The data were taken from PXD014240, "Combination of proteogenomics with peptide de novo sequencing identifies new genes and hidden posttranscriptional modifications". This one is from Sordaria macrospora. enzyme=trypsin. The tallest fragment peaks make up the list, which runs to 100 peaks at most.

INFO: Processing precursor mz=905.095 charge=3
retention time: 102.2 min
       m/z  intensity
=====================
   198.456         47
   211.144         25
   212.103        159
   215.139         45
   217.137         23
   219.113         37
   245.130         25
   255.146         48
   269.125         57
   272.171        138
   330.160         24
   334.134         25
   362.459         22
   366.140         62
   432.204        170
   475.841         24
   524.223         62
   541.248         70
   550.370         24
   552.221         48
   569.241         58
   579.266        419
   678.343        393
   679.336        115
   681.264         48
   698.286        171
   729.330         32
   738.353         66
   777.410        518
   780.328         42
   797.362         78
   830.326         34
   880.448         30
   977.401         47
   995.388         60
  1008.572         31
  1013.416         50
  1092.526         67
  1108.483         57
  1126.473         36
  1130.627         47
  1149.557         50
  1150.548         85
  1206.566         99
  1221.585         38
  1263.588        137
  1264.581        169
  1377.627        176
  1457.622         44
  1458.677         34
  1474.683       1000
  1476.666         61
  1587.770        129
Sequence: AFDDQTSTFIIPNGGGWEVVFC[Carbamidomethyl]PR, almost certain, 99%
PTMs: carbamidomethylation on C22
Intensity explained: 73%
Bond coverage: 15 of 23
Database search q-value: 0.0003
Protein: Osmotin, thaumatin-like protein (SMACR_12587, A0A8S8ZUN6)
Residues: 398-421
Precursor neutral mass: 2712.263 Da
Residues whose order the peaks leave open: A1-F2, D4-F9, W17-E18, P23-R24
Annotation:
y2 +PR: 272.17
y3 +C[Carbamidomethyl]: 432.20
y4 +F: 579.27
y5 +V: 678.34
y6 +V: 777.41
y8 +WE: 1092.53
y9 +G: 1149.56
y10 +G: 1206.57
y11 +G: 1263.59
y12 +N: 1377.63
y13 +P: 1474.68
y14 +I: 1587.77
b2 +AF: 219.11
b3 +D: 334.13
b9: 1013.42
y2-NH3: 255.15
y13-NH3++: 729.33
b10-H2O: 1108.48
b11-H2O: 1221.59
internal-IP: 211.14
internal-PN: 212.10
internal-PNG: 269.13
internal-PNGGGW: 569.24
y11 isotope: 1264.58